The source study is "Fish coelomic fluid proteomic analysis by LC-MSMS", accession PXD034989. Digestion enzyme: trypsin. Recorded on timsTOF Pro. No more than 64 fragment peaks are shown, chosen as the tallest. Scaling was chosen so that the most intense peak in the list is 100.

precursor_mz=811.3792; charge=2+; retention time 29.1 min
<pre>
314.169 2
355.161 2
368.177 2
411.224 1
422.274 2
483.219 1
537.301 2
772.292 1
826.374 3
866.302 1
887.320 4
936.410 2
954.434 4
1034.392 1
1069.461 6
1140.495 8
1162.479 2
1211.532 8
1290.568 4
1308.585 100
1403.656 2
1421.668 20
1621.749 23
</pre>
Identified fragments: 1308.59 is y11; 1621.75 is precursor; 1421.67 is y12; 1211.53 is y10; 1140.50 is y9; 1069.46 is y8; 1290.57 is y11-H2O; 954.43 is y7; 826.37 is y6; 422.27 is y3; 1403.66 is y12-H2O; 314.17 is b3; 537.30 is y4; 355.16 is internal PAAD; 411.22 is b4; 483.22 is internal PAADQ
Top candidate: AELPAADQC(+57.02)EDFKK (99%)
Modified residues: carbamidomethylation on C9 | Elemental formula: C69H108N18O25S | Precursor error: -0.9 ppm | Backbone bonds with an ion: 9 of 13 | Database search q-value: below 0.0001 | Precursor neutral mass: 1620.744 Da | Order not fixed by the main ion series: A1-E2, C9-E10, F12-K14